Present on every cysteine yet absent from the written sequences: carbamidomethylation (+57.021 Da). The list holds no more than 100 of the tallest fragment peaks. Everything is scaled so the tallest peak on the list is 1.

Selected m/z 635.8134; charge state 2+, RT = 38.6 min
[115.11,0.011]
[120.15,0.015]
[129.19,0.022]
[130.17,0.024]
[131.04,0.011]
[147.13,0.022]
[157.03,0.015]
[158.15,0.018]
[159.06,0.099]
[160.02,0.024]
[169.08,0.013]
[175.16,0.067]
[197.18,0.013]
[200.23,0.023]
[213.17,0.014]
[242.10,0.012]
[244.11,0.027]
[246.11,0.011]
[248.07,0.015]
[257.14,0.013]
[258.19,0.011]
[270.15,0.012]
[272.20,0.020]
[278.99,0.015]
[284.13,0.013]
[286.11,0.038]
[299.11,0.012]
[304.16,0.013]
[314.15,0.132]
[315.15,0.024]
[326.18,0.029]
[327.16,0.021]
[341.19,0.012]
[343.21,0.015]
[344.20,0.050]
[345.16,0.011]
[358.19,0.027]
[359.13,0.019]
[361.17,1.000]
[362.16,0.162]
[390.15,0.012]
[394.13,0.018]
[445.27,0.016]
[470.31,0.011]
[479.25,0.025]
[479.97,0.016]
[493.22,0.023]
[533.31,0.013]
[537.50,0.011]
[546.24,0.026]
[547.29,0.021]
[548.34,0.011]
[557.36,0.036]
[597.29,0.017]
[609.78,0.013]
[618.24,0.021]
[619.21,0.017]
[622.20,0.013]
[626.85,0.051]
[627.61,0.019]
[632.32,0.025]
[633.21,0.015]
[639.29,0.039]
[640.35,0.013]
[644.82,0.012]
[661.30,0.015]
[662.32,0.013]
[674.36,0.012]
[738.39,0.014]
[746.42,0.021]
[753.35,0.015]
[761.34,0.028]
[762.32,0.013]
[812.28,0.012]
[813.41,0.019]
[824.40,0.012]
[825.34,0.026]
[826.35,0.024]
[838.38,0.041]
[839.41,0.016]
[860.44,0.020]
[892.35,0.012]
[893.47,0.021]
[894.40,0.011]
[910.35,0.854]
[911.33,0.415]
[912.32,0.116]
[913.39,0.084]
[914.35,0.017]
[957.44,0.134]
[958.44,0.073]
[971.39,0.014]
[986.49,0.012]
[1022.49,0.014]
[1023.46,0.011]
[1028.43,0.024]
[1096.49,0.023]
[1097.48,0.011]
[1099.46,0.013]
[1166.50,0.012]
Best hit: [+27.9949]-ERPVEVGDWR [60%]
Observed mass: 1269.612 Da
Matched peaks:
130.17,a1
159.06,imm W
175.16,y1
286.11,a2
314.15,b2
344.20,y2-NH3
361.17,y2
362.16,y2 iso1
479.25,y8^2
493.22,b4-NH3
557.36,y9^2
626.85,parent-H2O^2
632.32,y5
639.29,b5
640.35,b5 iso1
761.34,y6
762.32,y6 iso1
893.47,b8-NH3
894.40,b8-NH3 iso1
910.35,b8
911.33,b8 iso1
957.44,y8
958.44,y8 iso1

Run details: Organism(s): Homo sapiens. The sample: material: skeletal muscle biopsy; clinical group: healthy (no neuromuscular disorder); extract: whole tissue protein lysate, tryptic digest. The digest was prepared with trypsin. Instrument: Orbitrap Fusion Lumos, HCD. Expect fragment mass errors of up to 0.5 m/z.